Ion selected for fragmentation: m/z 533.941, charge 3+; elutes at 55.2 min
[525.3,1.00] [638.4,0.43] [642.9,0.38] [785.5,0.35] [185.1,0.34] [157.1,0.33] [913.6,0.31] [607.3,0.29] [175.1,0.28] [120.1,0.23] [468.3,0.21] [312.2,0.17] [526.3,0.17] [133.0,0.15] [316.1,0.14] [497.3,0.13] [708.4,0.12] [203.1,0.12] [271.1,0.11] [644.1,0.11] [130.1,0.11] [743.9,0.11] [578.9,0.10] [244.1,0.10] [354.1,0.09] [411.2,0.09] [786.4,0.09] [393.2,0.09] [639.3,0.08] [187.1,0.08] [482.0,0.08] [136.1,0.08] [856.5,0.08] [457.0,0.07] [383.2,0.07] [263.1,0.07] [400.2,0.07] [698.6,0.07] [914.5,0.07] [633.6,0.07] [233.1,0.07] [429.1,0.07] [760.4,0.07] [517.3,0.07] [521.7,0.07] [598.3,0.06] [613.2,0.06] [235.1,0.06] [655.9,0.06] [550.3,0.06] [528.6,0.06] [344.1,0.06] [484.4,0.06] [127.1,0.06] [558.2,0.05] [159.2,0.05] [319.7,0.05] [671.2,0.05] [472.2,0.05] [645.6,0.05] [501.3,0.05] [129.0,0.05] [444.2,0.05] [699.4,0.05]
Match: LAMAGGGEGAFIGGVHR
Estimated probability: 99%
Also possible: none
Modifications: none
Calculated mass: 1598.7987 Da
Cleavages seen: 16 of 16
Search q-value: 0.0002
Order taken from the database: none
Ions assigned: 175.1 (y(1)+), 312.2 (y(2)+), 411.2 (y(3)+), 468.3 (y(4)+), 525.3 (y(5)+), 263.1 (y(5)++), 638.4 (y(6)+), 319.7 (y(6)++), 785.5 (y(7)+), 856.5 (y(8)+), 913.6 (y(9)+), 521.7 (y(10)++), 550.3 (y(11)++), 578.9 (y(12)++), 607.3 (y(13)++), 642.9 (y(14)++), 708.4 (y(15)++), 743.9 (y(16)++), 185.1 (b(2)+), 316.1 (b(3)+), 444.2 (b(5)+), 501.3 (b(6)+), 558.2 (b(7)+), 344.1 (b(8)++), 157.1 (y(1)-H2O+ or a(2)+), 393.2 (y(3)-H2O+ or y(7)++), 120.1 (F immonium), 526.3 (y(5)+ isotope), 639.3 (y(6)+ isotope), 786.4 (y(7)+ isotope), 914.5 (y(9)+ isotope)

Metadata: The study's record names Rhizobium sp. Leaf68 and Sphingomonas sp. Leaf257. Protease: trypsin. The measurements used Orbitrap Fusion as the mass spectrometer and HCD for fragmentation. Fragment masses are of low resolution, good to about 0.5 m/z.